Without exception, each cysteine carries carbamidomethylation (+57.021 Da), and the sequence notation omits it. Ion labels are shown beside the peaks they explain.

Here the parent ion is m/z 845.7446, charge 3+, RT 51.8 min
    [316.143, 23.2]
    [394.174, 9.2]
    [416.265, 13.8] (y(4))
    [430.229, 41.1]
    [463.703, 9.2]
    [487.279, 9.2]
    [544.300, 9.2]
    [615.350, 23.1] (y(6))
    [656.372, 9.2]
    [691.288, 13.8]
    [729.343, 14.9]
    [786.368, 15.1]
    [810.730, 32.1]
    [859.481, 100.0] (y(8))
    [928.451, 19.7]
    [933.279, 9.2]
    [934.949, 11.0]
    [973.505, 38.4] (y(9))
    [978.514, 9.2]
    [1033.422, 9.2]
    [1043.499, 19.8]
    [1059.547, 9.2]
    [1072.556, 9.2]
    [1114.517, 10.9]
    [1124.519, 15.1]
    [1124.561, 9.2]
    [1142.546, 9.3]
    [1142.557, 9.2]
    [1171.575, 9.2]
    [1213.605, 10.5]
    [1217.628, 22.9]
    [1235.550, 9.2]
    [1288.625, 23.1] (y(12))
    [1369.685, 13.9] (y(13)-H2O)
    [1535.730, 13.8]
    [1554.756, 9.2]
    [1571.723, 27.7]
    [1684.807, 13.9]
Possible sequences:
  VSNGADSMSVSLVADENPFAQGALR	60%

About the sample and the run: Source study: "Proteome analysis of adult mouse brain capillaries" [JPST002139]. The biological material was derived from Mus musculus. Conditions of this sample: time: adult. Proteolysis: trypsin. Data acquired on TripleTOF 5600.